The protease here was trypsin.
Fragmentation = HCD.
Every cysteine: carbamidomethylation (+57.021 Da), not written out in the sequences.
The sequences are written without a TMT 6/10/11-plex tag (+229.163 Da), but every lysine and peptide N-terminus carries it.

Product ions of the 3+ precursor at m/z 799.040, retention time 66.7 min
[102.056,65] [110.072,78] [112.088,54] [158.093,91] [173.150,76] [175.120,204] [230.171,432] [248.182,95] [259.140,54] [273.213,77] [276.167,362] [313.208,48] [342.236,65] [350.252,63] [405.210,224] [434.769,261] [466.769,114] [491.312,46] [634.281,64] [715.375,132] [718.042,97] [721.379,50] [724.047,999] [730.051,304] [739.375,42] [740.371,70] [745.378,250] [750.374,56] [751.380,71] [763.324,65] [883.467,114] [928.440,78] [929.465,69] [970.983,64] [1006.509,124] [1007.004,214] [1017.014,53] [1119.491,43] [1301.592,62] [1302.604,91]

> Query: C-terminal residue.
That is arginine (R).

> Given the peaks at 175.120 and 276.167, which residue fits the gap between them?
The gap amounts to 101.047; the matching residue is threonine (T) at residue mass 101.048.

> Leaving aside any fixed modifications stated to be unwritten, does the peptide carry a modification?
Yes. Reportable: oxidation on M1, oxidation on M2 and phosphorylation on S6.

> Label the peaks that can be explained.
{"y1": 175.120, "y2": 276.167, "y3": 405.210, "y5": 634.281, "y6": 763.324, "y9": 1119.491, "y1-NH3": 158.093, "y2-NH3": 259.140, "y11-H3PO4": 1301.592, "imm E": 102.056, "imm R-NH3": 112.088, "cleaved tag": 230.171, "y11-H3PO4 iso1": 1302.604}

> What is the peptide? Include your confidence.
M[Oxidation]M[Oxidation]KDIS[Phospho]NLEENDETR
Certainty: 0.99
Could also be: n/a

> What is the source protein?
Sodium-dependent neutral amino acid transporter SLC6A17 (Slc6a17, Q8BJI1), residues 660 to 674.

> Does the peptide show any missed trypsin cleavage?
The peptide has 1, after K3.